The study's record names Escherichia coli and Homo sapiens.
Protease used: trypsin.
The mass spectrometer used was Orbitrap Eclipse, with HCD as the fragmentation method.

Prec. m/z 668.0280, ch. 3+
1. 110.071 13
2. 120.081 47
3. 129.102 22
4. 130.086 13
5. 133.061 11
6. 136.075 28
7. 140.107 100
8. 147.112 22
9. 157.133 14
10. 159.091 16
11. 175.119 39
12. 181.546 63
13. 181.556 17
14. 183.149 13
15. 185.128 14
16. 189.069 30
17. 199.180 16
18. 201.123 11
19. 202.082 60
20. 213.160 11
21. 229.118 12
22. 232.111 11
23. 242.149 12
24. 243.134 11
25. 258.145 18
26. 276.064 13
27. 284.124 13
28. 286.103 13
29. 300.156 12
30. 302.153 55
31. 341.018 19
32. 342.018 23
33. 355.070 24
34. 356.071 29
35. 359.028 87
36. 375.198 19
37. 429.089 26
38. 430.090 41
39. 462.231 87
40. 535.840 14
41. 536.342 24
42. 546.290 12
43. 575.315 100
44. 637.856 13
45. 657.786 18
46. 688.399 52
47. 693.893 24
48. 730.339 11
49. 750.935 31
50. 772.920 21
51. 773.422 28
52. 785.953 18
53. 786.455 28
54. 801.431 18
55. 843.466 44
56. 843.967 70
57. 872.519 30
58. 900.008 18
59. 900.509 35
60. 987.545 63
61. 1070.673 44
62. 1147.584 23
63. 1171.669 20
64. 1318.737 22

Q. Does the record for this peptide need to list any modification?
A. Yes, the peptide carries propionylation on K9 and propionylation on K11.

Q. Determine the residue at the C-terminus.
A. That is arginine (R).

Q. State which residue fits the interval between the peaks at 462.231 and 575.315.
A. It works out to 113.084, which fits leucine or isoleucine (L/I) (residue mass 113.084).

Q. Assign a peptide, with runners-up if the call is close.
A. MGIVGPEFK(prop)DK(prop)LLSAER
Estimated probability: 90%

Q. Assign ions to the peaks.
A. y1 +R at 175.119; y3 +AE at 375.198; y4 +S at 462.231; y5 +L at 575.315; y6 +L at 688.399; y7 +K(prop) at 872.519; y8 +D at 987.545; y9 +K(prop) at 1171.669; y10 +F at 1318.737; y12^2+ +PE at 772.920; y13^2+ +G at 801.431; b2 +MG at 189.069; b3 +I at 302.153; internal-GPE at 284.124; immonium F at 120.081; y12^2+ isotope at 773.422

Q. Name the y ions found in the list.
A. y1, y3, y4, y5, y6, y7, y8, y9, y10, y12 and y13.